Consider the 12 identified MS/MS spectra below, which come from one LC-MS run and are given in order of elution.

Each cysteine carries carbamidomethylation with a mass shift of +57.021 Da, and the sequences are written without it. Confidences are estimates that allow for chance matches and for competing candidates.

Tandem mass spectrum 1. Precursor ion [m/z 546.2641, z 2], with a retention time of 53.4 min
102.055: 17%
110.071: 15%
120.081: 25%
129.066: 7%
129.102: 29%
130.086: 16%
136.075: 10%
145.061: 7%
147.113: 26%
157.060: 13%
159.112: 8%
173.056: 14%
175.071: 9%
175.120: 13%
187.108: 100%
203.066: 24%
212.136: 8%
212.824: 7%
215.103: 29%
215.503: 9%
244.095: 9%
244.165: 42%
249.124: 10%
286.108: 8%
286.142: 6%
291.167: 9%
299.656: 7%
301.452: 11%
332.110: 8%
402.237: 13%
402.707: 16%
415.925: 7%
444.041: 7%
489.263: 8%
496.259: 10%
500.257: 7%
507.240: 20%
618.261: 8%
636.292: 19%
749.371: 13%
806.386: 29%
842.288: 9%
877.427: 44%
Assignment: DVAGLESEGSK [0.99]
Assigned peaks:
ion	m/z
y1	147.11
y3	291.17
y5	507.24
y6	636.29
y7	749.37
y8	806.39
y9	877.43
b2	215.10
b3	286.14
y1-H2O	129.10
y1-NH3	130.09
y6-H2O	618.26
a2	187.11
internal AG	129.07
internal GS	145.06
Imm-E	102.06

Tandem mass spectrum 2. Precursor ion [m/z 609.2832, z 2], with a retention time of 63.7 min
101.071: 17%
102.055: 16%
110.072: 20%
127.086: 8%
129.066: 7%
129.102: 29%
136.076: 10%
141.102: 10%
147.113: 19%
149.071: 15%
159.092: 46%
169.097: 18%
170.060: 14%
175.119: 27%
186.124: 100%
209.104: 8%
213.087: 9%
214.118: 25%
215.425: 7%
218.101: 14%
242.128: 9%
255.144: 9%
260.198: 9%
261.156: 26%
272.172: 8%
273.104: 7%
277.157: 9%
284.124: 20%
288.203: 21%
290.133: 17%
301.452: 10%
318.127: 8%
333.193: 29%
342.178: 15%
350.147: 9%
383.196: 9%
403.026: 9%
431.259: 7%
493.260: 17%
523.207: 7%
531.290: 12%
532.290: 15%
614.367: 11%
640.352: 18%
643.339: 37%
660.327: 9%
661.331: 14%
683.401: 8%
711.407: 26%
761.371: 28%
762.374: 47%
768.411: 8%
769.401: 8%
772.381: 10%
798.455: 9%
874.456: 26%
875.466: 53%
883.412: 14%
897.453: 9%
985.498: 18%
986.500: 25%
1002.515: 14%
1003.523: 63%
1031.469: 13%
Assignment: WMQEPDAVNK [0.99]
Assigned peaks:
ion	m/z
y1	147.11
y2	261.16
y4	431.26
y6	643.34
y7	772.38
y9	1031.47
b2	318.13
y1-H2O	129.10
y8-NH3	883.41
a2	290.13
Imm-Q	101.07
Imm-E	102.06
Imm-W	159.09
Apparently also in the isolation window: NVQLTENEIR, 2+, precursor 608.32. Ions: y1 175.12, b2 214.12, y2 288.20, b3 342.18, y4 531.29, y5 660.33, y6 761.37, y7 874.46, y8 1002.52

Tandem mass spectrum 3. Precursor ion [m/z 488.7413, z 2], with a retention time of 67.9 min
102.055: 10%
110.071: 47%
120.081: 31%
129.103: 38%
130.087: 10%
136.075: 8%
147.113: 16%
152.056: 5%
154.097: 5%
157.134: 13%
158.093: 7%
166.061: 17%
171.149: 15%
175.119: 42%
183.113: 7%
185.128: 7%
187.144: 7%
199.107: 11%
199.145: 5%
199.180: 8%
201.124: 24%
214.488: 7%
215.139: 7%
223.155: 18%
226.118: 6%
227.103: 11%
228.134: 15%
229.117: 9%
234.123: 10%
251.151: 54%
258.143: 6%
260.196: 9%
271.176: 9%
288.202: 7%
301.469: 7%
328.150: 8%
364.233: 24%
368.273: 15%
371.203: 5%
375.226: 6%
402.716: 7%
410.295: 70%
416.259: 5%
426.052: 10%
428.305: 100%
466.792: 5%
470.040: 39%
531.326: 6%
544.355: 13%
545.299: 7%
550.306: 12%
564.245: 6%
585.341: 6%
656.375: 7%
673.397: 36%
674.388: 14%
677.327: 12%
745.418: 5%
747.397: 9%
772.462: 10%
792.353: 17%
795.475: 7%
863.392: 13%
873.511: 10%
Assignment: IADLMEER [0.90]
Assigned peaks:
ion	m/z
y1	175.12
y4	564.25
y5	677.33
y6	792.35
y7	863.39
b2	185.13
y1-NH3	158.09
a2	157.13
Imm-E	102.06

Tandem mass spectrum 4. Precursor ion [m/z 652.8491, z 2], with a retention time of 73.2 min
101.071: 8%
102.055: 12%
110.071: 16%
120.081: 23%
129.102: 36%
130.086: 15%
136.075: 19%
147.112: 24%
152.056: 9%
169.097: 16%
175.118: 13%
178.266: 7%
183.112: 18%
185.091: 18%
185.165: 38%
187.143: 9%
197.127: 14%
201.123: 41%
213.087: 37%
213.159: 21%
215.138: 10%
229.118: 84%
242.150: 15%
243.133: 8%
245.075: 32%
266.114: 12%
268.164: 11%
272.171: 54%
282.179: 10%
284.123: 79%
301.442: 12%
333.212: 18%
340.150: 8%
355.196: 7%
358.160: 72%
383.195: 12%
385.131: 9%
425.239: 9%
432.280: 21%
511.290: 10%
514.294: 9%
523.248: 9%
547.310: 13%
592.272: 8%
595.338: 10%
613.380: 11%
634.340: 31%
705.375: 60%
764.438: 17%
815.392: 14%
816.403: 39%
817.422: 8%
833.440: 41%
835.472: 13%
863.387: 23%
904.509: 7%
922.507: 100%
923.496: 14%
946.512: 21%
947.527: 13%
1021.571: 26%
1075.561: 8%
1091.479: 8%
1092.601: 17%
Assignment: DPAVSALHIEPR [0.99]
Assigned peaks:
ion	m/z
y1	175.12
y2	272.17
y4	514.29
y6	764.44
y7	835.47
y8	922.51
y9	1021.57
y9++	511.29
y10	1092.60
y11++	595.34
b2	213.09
b3	284.12
b4	383.20
b3-H2O	266.11
b6-H2O	523.25
a2	185.09
a4	355.20
internal PAV	268.16
Imm-E	102.06
Imm-H	110.07

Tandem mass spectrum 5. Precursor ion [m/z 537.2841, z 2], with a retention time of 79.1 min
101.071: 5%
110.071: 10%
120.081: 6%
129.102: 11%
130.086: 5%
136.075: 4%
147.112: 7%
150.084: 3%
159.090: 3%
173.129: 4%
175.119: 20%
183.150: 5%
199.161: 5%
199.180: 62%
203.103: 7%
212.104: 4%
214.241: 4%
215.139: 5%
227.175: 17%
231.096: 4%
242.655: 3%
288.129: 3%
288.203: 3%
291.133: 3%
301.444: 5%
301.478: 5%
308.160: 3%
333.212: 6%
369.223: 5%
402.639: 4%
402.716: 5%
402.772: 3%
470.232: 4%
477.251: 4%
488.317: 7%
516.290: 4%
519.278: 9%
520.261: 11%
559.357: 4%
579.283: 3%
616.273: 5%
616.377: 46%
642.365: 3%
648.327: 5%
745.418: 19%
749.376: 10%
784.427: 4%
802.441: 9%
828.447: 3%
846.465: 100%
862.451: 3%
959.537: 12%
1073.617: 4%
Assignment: NPLTWESVK [0.90]
Assigned peaks:
ion	m/z
y1	147.11
y3	333.21
y5	648.33
y6	749.38
y7	862.45
y8	959.54
b2	212.10
y1-H2O	129.10
y1-NH3	130.09
b3-NH3	308.16
Imm-W	159.09

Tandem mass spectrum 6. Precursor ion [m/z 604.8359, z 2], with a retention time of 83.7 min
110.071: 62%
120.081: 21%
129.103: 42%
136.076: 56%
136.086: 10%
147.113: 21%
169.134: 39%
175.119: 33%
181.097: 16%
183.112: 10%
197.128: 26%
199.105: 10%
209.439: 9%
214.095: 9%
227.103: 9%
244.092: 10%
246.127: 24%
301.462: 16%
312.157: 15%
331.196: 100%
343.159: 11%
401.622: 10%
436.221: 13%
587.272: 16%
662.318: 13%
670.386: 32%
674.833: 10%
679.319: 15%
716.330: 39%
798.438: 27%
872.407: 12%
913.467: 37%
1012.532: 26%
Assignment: VPVDGAPIDIGR [0.90]
Assigned peaks:
ion	m/z
y1	175.12
y6	670.39
y8	798.44
y9	913.47
y10	1012.53
b2	197.13
a2	169.13
internal DGA	244.09
internal VDGA	343.16

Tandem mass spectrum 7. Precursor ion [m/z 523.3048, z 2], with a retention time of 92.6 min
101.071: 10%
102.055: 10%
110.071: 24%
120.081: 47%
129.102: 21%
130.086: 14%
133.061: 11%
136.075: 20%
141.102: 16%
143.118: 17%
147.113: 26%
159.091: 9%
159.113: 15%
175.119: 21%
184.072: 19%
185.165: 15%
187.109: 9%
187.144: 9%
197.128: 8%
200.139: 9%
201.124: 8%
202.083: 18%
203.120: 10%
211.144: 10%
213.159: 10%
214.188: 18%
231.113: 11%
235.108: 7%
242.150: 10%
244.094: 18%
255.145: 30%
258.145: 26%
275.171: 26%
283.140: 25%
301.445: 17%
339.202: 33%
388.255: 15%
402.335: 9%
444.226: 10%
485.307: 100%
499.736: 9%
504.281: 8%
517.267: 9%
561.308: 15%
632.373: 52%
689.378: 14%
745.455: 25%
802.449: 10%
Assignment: GGSVLFPLQK [0.99]
Assigned peaks:
ion	m/z
y1	147.11
y2	275.17
y3	388.26
y4	485.31
y5	632.37
y6	745.46
b3	202.08
b6	561.31
y1-H2O	129.10
y1-NH3	130.09
y2-NH3	258.15
b3-H2O	184.07
b4-H2O	283.14
internal SV-CO	159.11
internal VL-CO	185.17
internal SV	187.11
internal PL	211.14
internal VL	213.16
internal LQ	242.15
internal PLQ	339.20
Imm-Q	101.07
Imm-F	120.08

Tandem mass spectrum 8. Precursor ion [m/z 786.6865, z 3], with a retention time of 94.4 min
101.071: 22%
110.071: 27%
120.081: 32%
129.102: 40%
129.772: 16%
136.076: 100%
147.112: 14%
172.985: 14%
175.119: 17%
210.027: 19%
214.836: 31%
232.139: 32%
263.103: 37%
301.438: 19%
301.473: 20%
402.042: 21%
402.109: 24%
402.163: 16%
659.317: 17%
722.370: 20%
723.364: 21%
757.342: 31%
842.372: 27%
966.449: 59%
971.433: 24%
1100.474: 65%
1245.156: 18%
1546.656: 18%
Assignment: FDVSPESPDHYLVDHCIDGR [0.90]
Assigned peaks:
ion	m/z
y1	175.12
y2	232.14
y6	757.34
y8	971.43
y14++	842.37
b2	263.10
Imm-H	110.07
Imm-F	120.08
Imm-Y	136.08

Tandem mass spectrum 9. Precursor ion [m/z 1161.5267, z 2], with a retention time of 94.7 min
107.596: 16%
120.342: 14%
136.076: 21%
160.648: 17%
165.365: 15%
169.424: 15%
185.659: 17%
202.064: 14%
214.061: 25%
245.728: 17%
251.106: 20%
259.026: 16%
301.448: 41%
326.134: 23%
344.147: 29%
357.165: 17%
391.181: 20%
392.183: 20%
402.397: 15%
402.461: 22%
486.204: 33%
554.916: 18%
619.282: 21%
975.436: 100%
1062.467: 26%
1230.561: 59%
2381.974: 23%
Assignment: EVDYLETQNPASPCVEVDEK [0.90]
Assigned peaks:
ion	m/z
y3	391.18
y5	619.28
y8	975.44
y9	1062.47
y11	1230.56
b3	344.15
b3-H2O	326.13
Imm-Y	136.08

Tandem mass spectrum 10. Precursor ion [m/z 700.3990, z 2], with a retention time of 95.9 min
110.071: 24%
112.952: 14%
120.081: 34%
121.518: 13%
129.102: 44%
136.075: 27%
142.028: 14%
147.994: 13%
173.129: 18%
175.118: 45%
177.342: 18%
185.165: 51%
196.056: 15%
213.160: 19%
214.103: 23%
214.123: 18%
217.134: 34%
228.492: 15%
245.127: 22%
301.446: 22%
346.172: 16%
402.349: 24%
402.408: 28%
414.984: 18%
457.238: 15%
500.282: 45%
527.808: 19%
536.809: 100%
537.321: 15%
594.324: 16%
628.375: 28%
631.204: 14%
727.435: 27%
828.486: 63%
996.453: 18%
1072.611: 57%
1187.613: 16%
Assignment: VLDPFTVKPLDR [0.99]
Assigned peaks:
ion	m/z
y1	175.12
y4	500.28
y5	628.38
y6	727.44
y7	828.49
y9	1072.61
y9++	536.81
y10++	594.32
b2	213.16
y9-H2O++	527.81
a2	185.17
internal PF-CO	217.13
internal PF	245.13
internal PFT	346.17
Imm-F	120.08

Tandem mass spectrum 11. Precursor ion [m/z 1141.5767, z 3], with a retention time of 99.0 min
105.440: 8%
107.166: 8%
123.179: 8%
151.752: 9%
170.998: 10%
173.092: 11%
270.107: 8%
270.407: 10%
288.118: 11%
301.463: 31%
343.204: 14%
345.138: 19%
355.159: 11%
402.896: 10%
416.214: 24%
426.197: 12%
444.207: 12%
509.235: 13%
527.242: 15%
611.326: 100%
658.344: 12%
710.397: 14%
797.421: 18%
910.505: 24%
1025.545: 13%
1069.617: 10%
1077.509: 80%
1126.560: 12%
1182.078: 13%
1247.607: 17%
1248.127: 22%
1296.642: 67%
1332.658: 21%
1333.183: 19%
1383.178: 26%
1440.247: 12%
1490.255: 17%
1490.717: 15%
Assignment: TADGVTLTGINQTGDQALQNKPSSDLSVPGNPAR [0.90]
Assigned peaks:
ion	m/z
y3	343.20
y6	611.33
y7	710.40
y8	797.42
y9	910.51
y10	1025.55
y13	1296.64
y22++	1126.56
y24++	1247.61
y26++	1332.66
y27++	1383.18
y29++	1490.26
b2	173.09
b3	288.12
b4	345.14
b5	444.21
b7	658.34
y23-NH3++	1182.08
b3-H2O	270.11
b5-H2O	426.20
b6-H2O	527.24
a5	416.21

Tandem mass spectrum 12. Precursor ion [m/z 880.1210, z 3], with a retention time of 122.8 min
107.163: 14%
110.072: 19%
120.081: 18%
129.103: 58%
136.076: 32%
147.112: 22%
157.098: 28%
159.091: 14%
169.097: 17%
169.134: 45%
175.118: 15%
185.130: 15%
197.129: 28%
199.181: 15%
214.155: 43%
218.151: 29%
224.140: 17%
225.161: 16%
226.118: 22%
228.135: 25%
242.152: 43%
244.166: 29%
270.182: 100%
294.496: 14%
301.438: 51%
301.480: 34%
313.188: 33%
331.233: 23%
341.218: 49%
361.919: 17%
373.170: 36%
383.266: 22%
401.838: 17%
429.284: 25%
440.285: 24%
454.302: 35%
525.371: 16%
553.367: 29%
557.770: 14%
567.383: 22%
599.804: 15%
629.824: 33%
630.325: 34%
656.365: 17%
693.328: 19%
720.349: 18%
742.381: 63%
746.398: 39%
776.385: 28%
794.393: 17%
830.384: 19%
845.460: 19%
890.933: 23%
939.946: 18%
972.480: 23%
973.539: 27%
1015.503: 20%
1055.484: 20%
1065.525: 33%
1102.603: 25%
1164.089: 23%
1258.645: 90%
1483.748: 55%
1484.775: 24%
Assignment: QLAPVWDQLGEAYKDHEDIVIAK [0.90]
Assigned peaks:
ion	m/z
y1	147.11
y2	218.15
y3	331.23
y14++	794.39
y17++	972.48
y18++	1065.53
b2	242.15
b3	313.19
y1-H2O	129.10
b2-H2O	224.14
a2	214.16
Imm-H	110.07
Imm-Y	136.08
Imm-W	159.09

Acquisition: The analysed material came from Sus scrofa domesticus. Protease used: trypsin. Run on Q Exactive HF, fragmented with HCD.